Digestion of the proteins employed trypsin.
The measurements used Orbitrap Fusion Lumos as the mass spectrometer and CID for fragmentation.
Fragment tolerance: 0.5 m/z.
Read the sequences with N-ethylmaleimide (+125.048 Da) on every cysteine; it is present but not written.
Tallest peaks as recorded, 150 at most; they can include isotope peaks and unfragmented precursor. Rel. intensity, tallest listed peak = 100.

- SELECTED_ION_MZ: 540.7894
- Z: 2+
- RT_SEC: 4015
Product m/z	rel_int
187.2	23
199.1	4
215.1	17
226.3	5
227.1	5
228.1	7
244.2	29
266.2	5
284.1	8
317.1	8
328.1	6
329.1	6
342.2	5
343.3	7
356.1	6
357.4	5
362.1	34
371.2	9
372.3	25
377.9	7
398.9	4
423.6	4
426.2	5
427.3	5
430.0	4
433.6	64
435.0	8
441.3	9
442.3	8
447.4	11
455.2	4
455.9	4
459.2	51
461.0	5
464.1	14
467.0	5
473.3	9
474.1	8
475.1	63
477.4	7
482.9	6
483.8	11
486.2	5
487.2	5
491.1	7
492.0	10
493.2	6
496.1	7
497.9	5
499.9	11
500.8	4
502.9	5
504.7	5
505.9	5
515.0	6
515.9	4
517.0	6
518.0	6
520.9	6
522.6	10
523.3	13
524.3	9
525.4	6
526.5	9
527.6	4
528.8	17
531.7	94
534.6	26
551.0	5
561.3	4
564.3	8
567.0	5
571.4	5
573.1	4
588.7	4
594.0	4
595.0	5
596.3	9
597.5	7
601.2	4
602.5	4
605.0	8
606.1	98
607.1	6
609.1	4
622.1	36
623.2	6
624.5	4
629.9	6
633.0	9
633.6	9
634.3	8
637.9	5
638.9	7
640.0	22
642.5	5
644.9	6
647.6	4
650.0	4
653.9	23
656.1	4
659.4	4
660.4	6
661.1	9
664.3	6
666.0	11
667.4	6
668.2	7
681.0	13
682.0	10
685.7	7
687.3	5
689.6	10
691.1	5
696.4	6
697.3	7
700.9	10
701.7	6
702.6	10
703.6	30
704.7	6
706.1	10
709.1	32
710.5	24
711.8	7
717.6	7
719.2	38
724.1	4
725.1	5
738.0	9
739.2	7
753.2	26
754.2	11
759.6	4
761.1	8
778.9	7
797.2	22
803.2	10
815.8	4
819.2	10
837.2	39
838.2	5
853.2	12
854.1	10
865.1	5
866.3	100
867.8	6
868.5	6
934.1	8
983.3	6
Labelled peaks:
- y2, 244.2
- y3, 372.3
- y4, 459.2
- y5, 606.1
- y6, 719.2
- y7, 866.3
- y7^2+, 433.6
- b2, 215.1
- b3, 362.1
- b4, 475.1
- b5, 622.1
- b6, 709.1
- b7, 837.2
- b7-H2O, 819.2
- parent-H2O^2+, 531.7
- y5 13C, 607.1
- b5 13C, 623.2
- b7 13C, 838.2
Plausible peptides:
1. DVFLFSQPK [confident, 99%]
Formula: C52H77N11O14 | Calculated monoisotopic mass: 1079.5651 Da | Intensity explained: 42% | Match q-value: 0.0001 | Precursor neutral mass: 1079.564 Da | Order not fixed by the main ion series: D1-V2, P8-K9